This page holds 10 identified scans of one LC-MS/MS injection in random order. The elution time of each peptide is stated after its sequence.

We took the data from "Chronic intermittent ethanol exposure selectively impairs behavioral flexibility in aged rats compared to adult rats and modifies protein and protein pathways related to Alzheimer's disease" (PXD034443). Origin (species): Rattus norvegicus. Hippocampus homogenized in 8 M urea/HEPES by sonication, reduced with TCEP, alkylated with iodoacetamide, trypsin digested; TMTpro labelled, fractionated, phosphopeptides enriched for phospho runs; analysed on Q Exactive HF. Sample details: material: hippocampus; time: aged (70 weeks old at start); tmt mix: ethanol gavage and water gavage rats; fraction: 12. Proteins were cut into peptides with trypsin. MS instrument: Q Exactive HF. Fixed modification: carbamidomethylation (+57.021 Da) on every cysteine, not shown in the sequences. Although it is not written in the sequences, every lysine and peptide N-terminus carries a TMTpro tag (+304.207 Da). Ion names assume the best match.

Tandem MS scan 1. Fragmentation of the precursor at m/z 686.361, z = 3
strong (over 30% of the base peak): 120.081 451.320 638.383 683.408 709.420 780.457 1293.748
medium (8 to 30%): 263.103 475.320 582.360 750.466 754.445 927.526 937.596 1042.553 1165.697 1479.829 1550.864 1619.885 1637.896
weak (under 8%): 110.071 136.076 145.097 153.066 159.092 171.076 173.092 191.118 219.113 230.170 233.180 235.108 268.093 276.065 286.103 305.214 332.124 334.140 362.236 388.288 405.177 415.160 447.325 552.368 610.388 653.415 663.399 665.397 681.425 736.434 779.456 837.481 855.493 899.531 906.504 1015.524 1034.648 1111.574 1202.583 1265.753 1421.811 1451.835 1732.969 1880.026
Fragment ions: 451.320 is y1 +K, 582.360 is y2 +M, 683.408 is y3 +T, 754.445 is y4 +A, 855.493 is y5 +T, 1015.524 is y6 +C, 362.236 is b1 +G, 475.320 is b2 +L, 638.383 is b3 +Y, 709.420 is b4 +A, 780.457 is b5 +A, 927.526 is b6 +F, 1042.553 is b7 +D, 1202.583 is b8 +C, 665.397 is y3-H2O, 736.434 is y4-H2O, 837.481 is y5-H2O, 447.325 is a2, 610.388 is a3, 681.425 is a4, 899.531 is a6, 145.097 is TA-CO internal, 173.092 is TA internal, 191.118 is AF-CO internal, 219.113 is AF internal, 235.108 is YA internal, 263.103 is FD internal, 276.065 is DC internal, 334.140 is AFD internal, 405.177 is AAFD internal, 120.081 is immonium F, 136.076 is immonium Y, 305.214 is whole tag
Proposed sequence: GLYAAFDCTATMK
Est. probability: 0.99
Close rivals: -
RT: 78.0 min

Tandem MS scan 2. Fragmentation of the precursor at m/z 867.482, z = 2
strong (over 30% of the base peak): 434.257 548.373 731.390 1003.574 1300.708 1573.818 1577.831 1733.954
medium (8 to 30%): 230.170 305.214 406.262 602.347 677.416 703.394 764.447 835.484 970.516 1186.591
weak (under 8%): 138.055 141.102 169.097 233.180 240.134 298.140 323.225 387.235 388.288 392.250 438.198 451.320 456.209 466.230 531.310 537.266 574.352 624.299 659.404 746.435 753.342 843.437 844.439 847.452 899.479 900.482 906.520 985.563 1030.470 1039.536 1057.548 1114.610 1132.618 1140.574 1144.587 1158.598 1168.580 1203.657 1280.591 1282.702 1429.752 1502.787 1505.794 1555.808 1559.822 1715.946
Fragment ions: 451.320 is y1 +K, 548.373 is y2 +P, 677.416 is y3 +E, 764.447 is y4 +S, 835.484 is y5 +A, 906.520 is y6 +A, 1003.574 is y7 +P, 1132.618 is y8 +E, 1203.657 is y9 +A, 1300.708 is y10 +P, 434.257 is b1 +E, 531.310 is b2 +P, 602.347 is b3 +A, 731.390 is b4 +E, 899.479 is b6 +PA, 970.516 is b7 +A, 1057.548 is b8 +S, 1186.591 is b9 +E, 659.404 is y3-H2O, 746.435 is y4-H2O, 985.563 is y7-H2O, 1114.610 is y8-H2O, 1282.702 is y10-H2O, 1039.536 is b8-H2O, 1168.580 is b9-H2O, 406.262 is a1, 574.352 is a3, 703.394 is a4, 1158.598 is a9, 1733.954 is prec, 141.102 is PA-CO internal, 169.097 is PA internal, 240.134 is PAA internal, 298.140 is PAE internal, 456.209 is PAASE internal, 466.230 is PAEPA internal, 537.266 is PAEPAA internal, 305.214 is whole tag, 900.482 is b6 isotope
Proposed sequence: EPAEPAASEPK
Est. probability: 0.99
Close rivals: -
RT: 37.0 min

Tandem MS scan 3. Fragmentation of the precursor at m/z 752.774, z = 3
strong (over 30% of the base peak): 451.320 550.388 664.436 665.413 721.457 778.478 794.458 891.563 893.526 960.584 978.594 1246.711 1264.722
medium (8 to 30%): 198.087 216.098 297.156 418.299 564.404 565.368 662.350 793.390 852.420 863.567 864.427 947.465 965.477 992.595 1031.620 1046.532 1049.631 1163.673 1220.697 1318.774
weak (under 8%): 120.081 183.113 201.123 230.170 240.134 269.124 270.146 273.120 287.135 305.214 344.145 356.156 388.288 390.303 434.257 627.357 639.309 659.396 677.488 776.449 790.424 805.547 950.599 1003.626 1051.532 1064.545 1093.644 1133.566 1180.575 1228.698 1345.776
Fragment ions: 451.320 is y1 +K, 550.388 is y2 +V, 665.413 is y3 +D, 794.458 is y4 +E, 893.526 is y5 +V, 992.595 is y6 +V, 1093.644 is y7 +T, 418.299 is b1 +I, 565.368 is b2 +F, 664.436 is b3 +V, 721.457 is b4 +G, 778.478 is b5 +G, 891.563 is b6 +L, 978.594 is b7 +S, 1049.631 is b8 +A, 1163.673 is b9 +N, 1264.722 is b10 +T, 776.449 is y4-H2O, 960.584 is b7-H2O, 1031.620 is b8-H2O, 1246.711 is b10-H2O, 1345.776 is b11-H2O, 390.303 is a1, 863.567 is a6, 950.599 is a7, 183.113 is LS-H2O internal, 198.087 is NT-H2O internal, 201.123 is LS internal, 216.098 is NT internal, 269.124 is ANT-H2O internal, 273.120 is SAN internal, 287.135 is ANT internal, 344.145 is VED internal, 120.081 is immonium F, 305.214 is whole tag
Proposed sequence: IFVGGLSANTVVEDVK
Est. probability: 0.99
Close rivals: -
RT: 89.7 min

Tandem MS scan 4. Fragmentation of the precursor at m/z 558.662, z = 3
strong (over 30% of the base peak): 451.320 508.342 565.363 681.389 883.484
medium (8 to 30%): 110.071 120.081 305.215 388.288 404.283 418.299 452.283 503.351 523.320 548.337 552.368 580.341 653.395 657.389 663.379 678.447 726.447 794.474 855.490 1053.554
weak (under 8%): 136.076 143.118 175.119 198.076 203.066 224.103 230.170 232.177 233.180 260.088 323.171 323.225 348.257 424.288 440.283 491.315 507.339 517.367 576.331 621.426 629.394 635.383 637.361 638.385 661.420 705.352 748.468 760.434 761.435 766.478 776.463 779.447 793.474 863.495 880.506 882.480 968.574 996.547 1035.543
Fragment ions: 451.320 is y1 +K, 508.342 is y2 +G, 621.426 is y3 +L, 678.447 is y4 +G, 793.474 is y5 +D, 880.506 is y6 +S, 576.331 is y9^2 +GTL, 452.283 is b1 +F, 523.320 is b2 +A, 580.341 is b3 +G, 681.389 is b4 +T, 794.474 is b5 +L, 1053.554 is b8 +SDG, 491.315 is y2-NH3, 661.420 is y4-NH3, 663.379 is b4-H2O, 776.463 is b5-H2O, 863.495 is b6-H2O, 1035.543 is b8-H2O, 424.288 is a1, 653.395 is a4, 766.478 is a5, 203.066 is SD internal, 260.088 is SDG internal, 120.081 is immonium F, 305.215 is whole tag
Proposed sequence: FAGTLSDGLGK
Est. probability: 0.99
Close rivals: -
RT: 70.9 min

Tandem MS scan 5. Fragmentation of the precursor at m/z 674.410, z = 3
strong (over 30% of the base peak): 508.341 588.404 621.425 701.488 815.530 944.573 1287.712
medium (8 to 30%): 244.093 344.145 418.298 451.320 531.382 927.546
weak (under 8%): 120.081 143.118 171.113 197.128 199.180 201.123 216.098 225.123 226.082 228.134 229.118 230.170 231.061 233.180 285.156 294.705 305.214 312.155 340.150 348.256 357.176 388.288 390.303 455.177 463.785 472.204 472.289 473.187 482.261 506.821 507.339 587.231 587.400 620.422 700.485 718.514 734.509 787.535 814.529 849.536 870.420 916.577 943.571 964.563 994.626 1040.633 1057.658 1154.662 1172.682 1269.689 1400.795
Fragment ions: 451.320 is y1 +K, 508.341 is y2 +G, 621.425 is y3 +L, 734.509 is y4 +L, 849.536 is y5 +D, 964.563 is y6 +D, 418.298 is b1 +L, 531.382 is b2 +L, 588.404 is b3 +G, 701.488 is b4 +L, 815.530 is b5 +N, 944.573 is b6 +E, 1057.658 is b7 +L, 1172.682 is b8 +D, 1287.712 is b9 +D, 1400.795 is b10 +L, 927.546 is b6-NH3, 1040.633 is b7-NH3, 1269.689 is b9-H2O, 390.303 is a1, 787.535 is a5, 916.577 is a6, 143.118 is LG-CO internal, 171.113 is LG internal, 201.123 is LD-CO internal, 216.098 is NE-CO internal, 226.082 is NE-H2O internal, 228.134 is LN internal, 229.118 is LD internal, 231.061 is DD internal, 244.093 is NE internal, 285.156 is GLN internal, 344.145 is LDD internal, 357.176 is LNE internal, 472.204 is NELD internal, 473.187 is ELDD internal, 305.214 is whole tag
Proposed sequence: LLGLNELDDLLGK
Est. probability: 0.99
Close rivals: -
RT: 103.3 min

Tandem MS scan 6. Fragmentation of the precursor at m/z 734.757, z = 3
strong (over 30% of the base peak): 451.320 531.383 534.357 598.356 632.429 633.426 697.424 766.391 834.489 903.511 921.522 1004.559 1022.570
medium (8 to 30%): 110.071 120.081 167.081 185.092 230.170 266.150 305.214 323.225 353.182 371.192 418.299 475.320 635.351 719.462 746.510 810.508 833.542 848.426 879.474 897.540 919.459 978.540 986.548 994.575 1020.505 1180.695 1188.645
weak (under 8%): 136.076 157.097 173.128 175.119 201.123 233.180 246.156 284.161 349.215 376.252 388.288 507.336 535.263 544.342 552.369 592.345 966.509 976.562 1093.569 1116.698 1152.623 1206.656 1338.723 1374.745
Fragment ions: 451.320 is y1 +K, 598.356 is y2 +M(+15.99), 697.424 is y3 +V, 349.215 is y3^2, 810.508 is y4 +L, 897.540 is y5 +S, 1180.695 is y8 +PSV, 418.299 is b1 +L, 531.383 is b2 +I, 632.429 is b3 +T, 719.462 is b4 +S, 834.489 is b5 +D, 921.522 is b6 +S, 1022.570 is b7 +T, 1206.656 is b9 +PS, 534.357 is y2-CH4SO, 633.426 is y3-CH4SO, 746.510 is y4-CH4SO, 833.542 is y5-CH4SO, 1116.698 is y8-CH4SO, 903.511 is b6-H2O, 1004.559 is b7-H2O, 1188.645 is b9-H2O, 1374.745 is b11-H2O, 994.575 is a7, 157.097 is PS-CO internal, 167.081 is PS-H2O internal, 173.128 is SL-CO internal, 185.092 is PS internal, 201.123 is SL internal, 266.150 is PSV-H2O internal, 284.161 is PSV internal, 371.192 is PSVS internal, 305.214 is whole tag
Proposed sequence: LITSDSTPSVSLVM(+15.99)K
Est. probability: 0.99
Close rivals: -
RT: 78.1 min

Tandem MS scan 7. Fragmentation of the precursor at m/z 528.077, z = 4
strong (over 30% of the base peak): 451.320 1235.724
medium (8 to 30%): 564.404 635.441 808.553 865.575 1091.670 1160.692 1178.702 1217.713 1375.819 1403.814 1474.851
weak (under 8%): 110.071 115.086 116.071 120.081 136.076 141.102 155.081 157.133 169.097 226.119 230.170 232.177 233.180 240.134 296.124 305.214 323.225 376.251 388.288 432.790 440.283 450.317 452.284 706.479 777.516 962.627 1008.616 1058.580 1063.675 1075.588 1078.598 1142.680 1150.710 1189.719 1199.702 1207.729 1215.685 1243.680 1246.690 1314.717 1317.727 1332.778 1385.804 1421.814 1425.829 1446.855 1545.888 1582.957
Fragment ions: 451.320 is y1 +K, 564.404 is y2 +L, 635.441 is y3 +A, 706.479 is y4 +A, 777.516 is y5 +A, 376.251 is b1 +A, 808.553 is b2 +K, 865.575 is b3 +G, 962.627 is b4 +P, 1091.670 is b5 +E, 1178.702 is b6 +S, 1235.724 is b7 +G, 1332.778 is b8 +P, 1403.814 is b9 +A, 1474.851 is b10 +A, 1545.888 is b11 +A, 1160.692 is b6-H2O, 1217.713 is b7-H2O, 1385.804 is b9-H2O, 1063.675 is a5, 1150.710 is a6, 1207.729 is a7, 1375.819 is a9, 1446.855 is a10, 141.102 is PA-CO internal, 155.081 is GP internal, 169.097 is PA internal, 226.119 is GPA internal, 240.134 is PAA internal, 305.214 is whole tag
Proposed sequence: AKGPESGPAAALK
Est. probability: 0.99
Close rivals: -
RT: 44.6 min

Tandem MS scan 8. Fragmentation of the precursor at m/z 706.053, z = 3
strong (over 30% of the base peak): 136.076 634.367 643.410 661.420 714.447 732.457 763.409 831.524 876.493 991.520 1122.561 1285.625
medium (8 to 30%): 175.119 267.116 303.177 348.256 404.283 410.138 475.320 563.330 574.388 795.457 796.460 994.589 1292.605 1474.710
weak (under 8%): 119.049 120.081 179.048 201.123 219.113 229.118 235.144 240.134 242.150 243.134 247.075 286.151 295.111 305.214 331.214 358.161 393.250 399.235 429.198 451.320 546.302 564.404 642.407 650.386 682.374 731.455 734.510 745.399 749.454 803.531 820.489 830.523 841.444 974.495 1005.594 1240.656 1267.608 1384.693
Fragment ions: 175.119 is y1 +R, 303.177 is y2 +Q, 563.330 is y4 +FL, 634.367 is y5 +A, 763.409 is y6 +E, 876.493 is y7 +L, 991.520 is y8 +D, 1122.561 is y9 +M, 1285.625 is y10 +Y, 1384.693 is y11 +V, 404.283 is b1 +V, 475.320 is b2 +A, 574.388 is b3 +V, 661.420 is b4 +S, 732.457 is b5 +A, 831.524 is b6 +V, 994.589 is b7 +Y, 1240.656 is b9 +MD, 286.151 is y2-NH3, 399.235 is y3-NH3, 546.302 is y4-NH3, 745.399 is y6-H2O, 974.495 is y8-NH3, 1267.608 is y10-H2O, 643.410 is b4-H2O, 714.447 is b5-H2O, 803.531 is a6, 201.123 is DL-CO internal, 219.113 is AF internal, 229.118 is DL internal, 242.150 is LQ internal, 243.134 is LE internal, 247.075 is MD internal, 267.116 is YM-CO internal, 295.111 is YM internal, 358.161 is DLE internal, 410.138 is YMD internal, 429.198 is DLEA internal, 120.081 is immonium F, 136.076 is immonium Y, 305.214 is whole tag
Proposed sequence: VAVSAVYMDLEAFLQR
Est. probability: 0.99
Close rivals: -
RT: 105.5 min

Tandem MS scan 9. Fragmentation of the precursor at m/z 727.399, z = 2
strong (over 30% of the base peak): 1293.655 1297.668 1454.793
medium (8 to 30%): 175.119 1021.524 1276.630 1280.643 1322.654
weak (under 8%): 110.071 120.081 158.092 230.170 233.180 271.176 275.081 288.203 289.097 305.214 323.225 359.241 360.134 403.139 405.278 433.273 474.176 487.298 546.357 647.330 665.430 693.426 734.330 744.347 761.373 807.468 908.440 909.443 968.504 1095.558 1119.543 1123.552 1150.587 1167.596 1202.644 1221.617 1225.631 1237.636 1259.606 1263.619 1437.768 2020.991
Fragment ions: 175.119 is y1 +R, 288.203 is y2 +L, 359.241 is y3 +A, 487.298 is y4 +Q, 647.330 is y5 +C, 761.373 is y6 +N, 908.440 is y7 +F, 1021.524 is y8 +L, 433.273 is b1 +Q, 546.357 is b2 +L, 693.426 is b3 +F, 807.468 is b4 +N, 1095.558 is b6 +CQ, 158.092 is y1-NH3, 271.176 is y2-NH3, 744.347 is y6-NH3, 405.278 is a1, 665.430 is a3, 120.081 is immonium F, 305.214 is whole tag
Proposed sequence: QLFNCQALR
Est. probability: 0.99
Close rivals: -
RT: 58.0 min

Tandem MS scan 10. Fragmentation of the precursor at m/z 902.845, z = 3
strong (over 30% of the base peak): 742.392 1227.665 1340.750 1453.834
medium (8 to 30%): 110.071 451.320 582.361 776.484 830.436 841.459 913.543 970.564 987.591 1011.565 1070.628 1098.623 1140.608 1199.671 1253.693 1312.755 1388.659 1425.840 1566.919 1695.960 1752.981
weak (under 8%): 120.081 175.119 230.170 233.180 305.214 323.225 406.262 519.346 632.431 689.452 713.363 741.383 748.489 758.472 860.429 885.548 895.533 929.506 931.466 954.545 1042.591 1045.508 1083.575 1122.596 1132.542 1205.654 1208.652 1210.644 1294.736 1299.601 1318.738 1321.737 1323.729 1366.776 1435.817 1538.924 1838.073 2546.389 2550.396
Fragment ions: 451.320 is y1 +K, 582.361 is y2 +M, 742.392 is y3 +C, 841.459 is y4 +V, 954.545 is y5 +L, 1011.565 is y6 +G, 1140.608 is y7 +E, 1253.693 is y8 +I, 1366.776 is y9 +L, 406.262 is b1 +T, 519.346 is b2 +L, 632.431 is b3 +L, 689.452 is b4 +G, 776.484 is b5 +S, 913.543 is b6 +H, 970.564 is b7 +G, 1098.623 is b8 +Q, 1227.665 is b9 +E, 1340.750 is b10 +L, 1453.834 is b11 +L, 1566.919 is b12 +I, 1695.960 is b13 +E, 1752.981 is b14 +G, 1122.596 is y7-H2O, 758.472 is b5-H2O, 895.533 is b6-H2O, 1210.644 is b9-NH3, 1323.729 is b10-NH3, 1435.817 is b11-H2O, 748.489 is a5, 885.548 is a6, 1070.628 is a8, 1199.671 is a9, 1312.755 is a10, 1425.840 is a11, 1538.924 is a12, 110.071 is immonium H, 305.214 is whole tag
Proposed sequence: TLLGSHGQELLIEGLVCMK
Est. probability: 0.99
Close rivals: -
Another precursor seems to contribute: TFCFANSGQALYLVSPTEIQR [z=3] - 175.119 is y1, 713.363 is b3, 830.436 is y7, 860.429 is b4, 929.506 is y8, 931.466 is b5, 1042.591 is y9, 1045.508 is b6, 1132.542 is b7, 1205.654 is y10, 1318.738 is y11, 1388.659 is b10
RT: 91.6 min